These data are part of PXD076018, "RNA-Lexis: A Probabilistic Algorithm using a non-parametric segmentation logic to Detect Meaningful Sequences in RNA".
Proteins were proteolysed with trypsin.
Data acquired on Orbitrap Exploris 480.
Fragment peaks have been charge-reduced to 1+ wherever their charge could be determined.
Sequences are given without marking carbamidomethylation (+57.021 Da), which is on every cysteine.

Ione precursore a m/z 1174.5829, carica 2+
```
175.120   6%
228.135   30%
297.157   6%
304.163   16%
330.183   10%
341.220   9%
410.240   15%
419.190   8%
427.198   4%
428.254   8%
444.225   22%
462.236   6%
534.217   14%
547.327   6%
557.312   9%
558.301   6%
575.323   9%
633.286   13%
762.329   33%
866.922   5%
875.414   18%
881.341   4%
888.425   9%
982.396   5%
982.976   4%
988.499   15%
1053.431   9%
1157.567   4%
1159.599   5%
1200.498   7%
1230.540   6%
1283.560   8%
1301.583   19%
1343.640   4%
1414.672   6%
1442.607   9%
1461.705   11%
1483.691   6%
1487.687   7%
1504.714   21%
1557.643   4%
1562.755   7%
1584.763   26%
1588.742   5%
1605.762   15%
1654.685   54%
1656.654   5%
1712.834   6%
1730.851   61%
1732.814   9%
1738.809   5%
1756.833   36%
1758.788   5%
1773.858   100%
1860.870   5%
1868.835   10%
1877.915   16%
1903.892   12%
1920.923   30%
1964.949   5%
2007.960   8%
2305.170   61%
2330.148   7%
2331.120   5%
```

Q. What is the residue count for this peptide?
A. Residues: 20.

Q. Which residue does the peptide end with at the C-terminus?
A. It is arginine (R).

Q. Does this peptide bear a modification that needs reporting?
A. Reportable modification: yes; carbamylation on K12.

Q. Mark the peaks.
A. 175.120 (y1), 228.135 (b2), 304.163 (y2), 341.220 (b3), 410.240 (b4-18), 419.190 (y3), 428.254 (b4), 462.236 (int NISF), 534.217 (y4), 547.327 (a5), 557.312 (b5-18), 575.323 (b5), 633.286 (y5), 762.329 (y6), 875.414 (y7), 988.499 (y8), 1159.599 (y9), 1343.640 (b12-17), 1487.687 (y12-17), 1504.714 (y12), 1588.742 (y13-17), 1605.762 (y13), 1756.833 (y15-17), 1773.858 (y15), 1903.892 (y16-17), 1920.923 (y16), 2007.960 (y17)

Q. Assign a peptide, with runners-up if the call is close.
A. LNISFPATGCQK[+43.0058]LIEVDDER (confidence 0.90)

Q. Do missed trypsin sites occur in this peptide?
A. No.

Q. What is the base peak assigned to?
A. That's y15 at m/z 1773.858, in other words the last 15 residues (PATGCQKLIEVDDER), charge 1+.